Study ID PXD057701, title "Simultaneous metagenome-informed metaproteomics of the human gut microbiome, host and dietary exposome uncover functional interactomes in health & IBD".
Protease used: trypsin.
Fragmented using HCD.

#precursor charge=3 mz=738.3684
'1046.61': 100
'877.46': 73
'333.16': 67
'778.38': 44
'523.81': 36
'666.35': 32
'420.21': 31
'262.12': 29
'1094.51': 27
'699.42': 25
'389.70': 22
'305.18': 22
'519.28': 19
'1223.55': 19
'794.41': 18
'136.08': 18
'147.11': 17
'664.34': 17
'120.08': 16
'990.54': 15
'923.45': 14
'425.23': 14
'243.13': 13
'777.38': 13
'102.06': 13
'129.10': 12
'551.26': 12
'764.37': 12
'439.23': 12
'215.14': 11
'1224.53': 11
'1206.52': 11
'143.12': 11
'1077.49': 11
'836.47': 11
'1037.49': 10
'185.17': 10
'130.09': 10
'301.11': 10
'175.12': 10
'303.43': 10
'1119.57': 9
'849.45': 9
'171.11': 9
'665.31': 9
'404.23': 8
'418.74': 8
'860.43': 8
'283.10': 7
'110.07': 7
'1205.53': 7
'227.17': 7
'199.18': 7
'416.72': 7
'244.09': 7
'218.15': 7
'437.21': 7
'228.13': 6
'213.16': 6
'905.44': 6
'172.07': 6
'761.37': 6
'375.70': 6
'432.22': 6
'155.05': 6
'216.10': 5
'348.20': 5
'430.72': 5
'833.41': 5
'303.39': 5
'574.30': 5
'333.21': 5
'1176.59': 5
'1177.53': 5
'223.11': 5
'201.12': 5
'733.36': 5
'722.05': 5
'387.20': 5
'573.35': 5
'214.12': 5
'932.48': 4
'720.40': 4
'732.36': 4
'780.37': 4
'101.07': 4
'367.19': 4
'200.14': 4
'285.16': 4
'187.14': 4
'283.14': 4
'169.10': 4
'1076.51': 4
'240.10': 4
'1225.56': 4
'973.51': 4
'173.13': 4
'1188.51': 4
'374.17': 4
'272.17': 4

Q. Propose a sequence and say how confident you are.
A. LGEHNINVLEGNEQFVDSAK (0.99)

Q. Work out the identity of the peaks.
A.
147.11	y1
218.15	y2
305.18	y3
420.21	y4
519.28	y5
666.35	y6
794.41	y7
923.45	y8
1037.49	y9
1094.51	y10
1223.55	y11
171.11	b2
437.21	b4
551.26	b5
664.34	b6
778.38	b7
389.70	b7++
877.46	b8
439.23	b8++
990.54	b9
1119.57	b10
129.10	y1-H2O
130.09	y1-NH3
200.14	y2-H2O
201.12	y2-NH3
777.38	y7-NH3
905.44	y8-H2O
1076.51	y10-H2O
1077.49	y10-NH3
1205.53	y11-H2O
1206.52	y11-NH3
860.43	b8-NH3
430.72	b8-NH3++
973.51	b9-NH3
143.12	a2
849.45	a8
732.36	p-H2O+++
172.07	internal GN
185.17	internal VL-CO
213.16	internal VL
214.12	internal NV
215.14	internal LE-CO
216.10	internal NE-CO
228.13	internal NI
243.13	internal LE
244.09	internal NE
283.10	internal EGN-H2O
301.11	internal EGN
101.07	imm Q
102.06	imm E
110.07	imm H
120.08	imm F

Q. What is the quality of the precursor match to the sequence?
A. With a calculated m/z of 738.3660, the error comes to +3.3 ppm.

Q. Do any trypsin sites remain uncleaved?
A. None.

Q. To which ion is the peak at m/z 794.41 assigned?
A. For m/z 794.41, the assignment is y7: the last 7 residues (QFVDSAK), charge 1+.

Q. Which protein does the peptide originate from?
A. Anionic trypsin-2 (Prss2, P07146, Mus musculus), residues 73 to 92.